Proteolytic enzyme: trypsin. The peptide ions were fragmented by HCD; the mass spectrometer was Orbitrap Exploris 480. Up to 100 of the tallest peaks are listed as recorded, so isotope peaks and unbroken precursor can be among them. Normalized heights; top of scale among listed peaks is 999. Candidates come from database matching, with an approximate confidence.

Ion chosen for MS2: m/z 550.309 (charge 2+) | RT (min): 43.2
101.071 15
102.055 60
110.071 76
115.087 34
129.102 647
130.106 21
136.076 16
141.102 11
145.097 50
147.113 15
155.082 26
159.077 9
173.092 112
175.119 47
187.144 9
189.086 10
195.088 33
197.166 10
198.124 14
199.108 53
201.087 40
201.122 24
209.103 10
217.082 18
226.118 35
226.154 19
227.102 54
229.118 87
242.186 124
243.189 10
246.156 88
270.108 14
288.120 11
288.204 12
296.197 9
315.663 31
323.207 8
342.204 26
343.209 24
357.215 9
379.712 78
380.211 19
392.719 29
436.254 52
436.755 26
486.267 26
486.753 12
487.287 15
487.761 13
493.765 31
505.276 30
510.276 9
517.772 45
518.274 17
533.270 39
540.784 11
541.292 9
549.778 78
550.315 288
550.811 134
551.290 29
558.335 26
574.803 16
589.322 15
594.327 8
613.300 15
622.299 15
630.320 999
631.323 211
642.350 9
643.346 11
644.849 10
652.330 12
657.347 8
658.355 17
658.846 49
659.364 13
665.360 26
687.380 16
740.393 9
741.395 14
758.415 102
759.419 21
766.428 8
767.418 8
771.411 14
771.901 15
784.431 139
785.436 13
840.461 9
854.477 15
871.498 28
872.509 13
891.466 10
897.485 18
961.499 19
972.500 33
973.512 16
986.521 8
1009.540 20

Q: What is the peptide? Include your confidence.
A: LDIKPGTEAR
Assignment confidence: near certain
Competing matches: none in contention

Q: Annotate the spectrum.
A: 102.055 is E immonium, 155.082 is int(PG), 159.077 is int(GT), 173.092 is int(EA-CO), 175.119 is y1, 201.087 is int(EA), 201.122 is a2, 226.154 is int(KP), 229.118 is b2, 242.186 is int(IK), 243.189 is int(IK) 13C, 246.156 is y2, 270.108 is int(GTE-H2O), 288.120 is int(GTE), 315.663 is y6++, 342.204 is b3, 357.215 is int(DIK), 379.712 is y7++, 380.211 is y7++ 13C, 436.254 is y8++, 436.755 is y8++ 13C, 493.765 is y9++, 533.270 is y5, 613.300 is y6-NH3, 630.320 is y6, 631.323 is y6 13C, 741.395 is y7-NH3, 758.415 is y7, 759.419 is y7 13C, 871.498 is y8, 872.509 is y8 13C, 986.521 is y9

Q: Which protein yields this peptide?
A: Anaphase-promoting complex subunit 4-like WD40 domain-containing protein (RL4149, Q1MBP5, Rhizobium johnstonii), residues 192 to 201; the same sequence is also encoded elsewhere (other genes: 11).